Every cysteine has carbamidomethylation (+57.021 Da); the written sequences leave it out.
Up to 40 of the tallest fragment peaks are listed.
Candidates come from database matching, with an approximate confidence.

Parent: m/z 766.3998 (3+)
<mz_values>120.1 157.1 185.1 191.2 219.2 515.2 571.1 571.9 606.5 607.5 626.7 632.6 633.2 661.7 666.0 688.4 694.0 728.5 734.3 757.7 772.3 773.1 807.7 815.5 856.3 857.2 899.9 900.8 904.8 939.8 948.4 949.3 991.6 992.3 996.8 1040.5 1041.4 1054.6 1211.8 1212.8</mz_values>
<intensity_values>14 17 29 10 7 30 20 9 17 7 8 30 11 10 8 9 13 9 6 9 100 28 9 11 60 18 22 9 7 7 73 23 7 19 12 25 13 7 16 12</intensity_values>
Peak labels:
120.1  immonium F
157.1  y1-H2O
191.2  a2
219.2  b2
515.2  y14 3+
571.1  y16 3+
606.5  y11 2+
632.6  y18 3+
661.7  y19 3+
666.0  y12-H2O 2+
694.0  y20 3+
728.5  y6
772.3  y14 2+
807.7  y15 2+
815.5  y7
856.3  y16 2+
899.9  y17 2+
948.4  y18 2+
991.6  y19 2+
1040.5  y20 2+
1211.8  y11
1212.8  y11 13C
Sequences that fit: {"FAPSPSPAPPHPSLVSPTHAFR": 0.99}
Mods: none | Precursor error: +1.0 ppm | Cleavages seen: 10 of 21 | Organism: Toxoplasma gondii | Observed mass: 2296.178 Da

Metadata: The origin of the sample is Toxoplasma gondii. Digestion enzyme: trypsin. Which instrument? Orbitrap Eclipse. Fragment masses are of low resolution, good to about 0.5 m/z.